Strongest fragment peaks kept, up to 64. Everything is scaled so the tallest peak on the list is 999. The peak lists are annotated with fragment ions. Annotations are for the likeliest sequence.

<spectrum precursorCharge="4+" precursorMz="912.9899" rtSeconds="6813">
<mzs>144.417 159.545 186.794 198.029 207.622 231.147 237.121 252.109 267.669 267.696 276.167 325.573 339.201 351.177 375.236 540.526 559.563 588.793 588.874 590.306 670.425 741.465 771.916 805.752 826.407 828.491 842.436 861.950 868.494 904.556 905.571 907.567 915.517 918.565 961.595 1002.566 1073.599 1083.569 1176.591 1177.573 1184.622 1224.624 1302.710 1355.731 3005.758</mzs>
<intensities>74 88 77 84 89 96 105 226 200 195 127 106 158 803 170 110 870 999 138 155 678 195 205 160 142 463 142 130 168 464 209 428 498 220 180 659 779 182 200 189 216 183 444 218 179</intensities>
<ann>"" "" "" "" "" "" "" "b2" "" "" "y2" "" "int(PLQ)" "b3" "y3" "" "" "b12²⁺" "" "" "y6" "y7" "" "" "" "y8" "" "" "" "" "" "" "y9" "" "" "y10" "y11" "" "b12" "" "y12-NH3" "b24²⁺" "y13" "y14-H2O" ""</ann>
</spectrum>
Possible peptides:
1) (carb)-HAVPTNSLAGNAYALTSPLQLLATQASSSAPVVVTR [very likely, 90%]
Theoretical neutral mass: 3647.9271 Da
From protein: Forkhead box protein K1 (FOXK1, P85037)
Protein positions: 628-663
Protein's organism: Homo sapiens
Residues whose order the peaks leave open: H1-A2, P4-A12, Y13-A23, P31-V33, T35-R36

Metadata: Species of origin: Homo sapiens. Conditions of this sample: strain: NB4; material: cells; medium: RPMI-1640; method: label-free nanoLC-MS/MS, Q Exactive, Top10 HCD. Digestion enzyme: trypsin. Fragmentation type: HCD.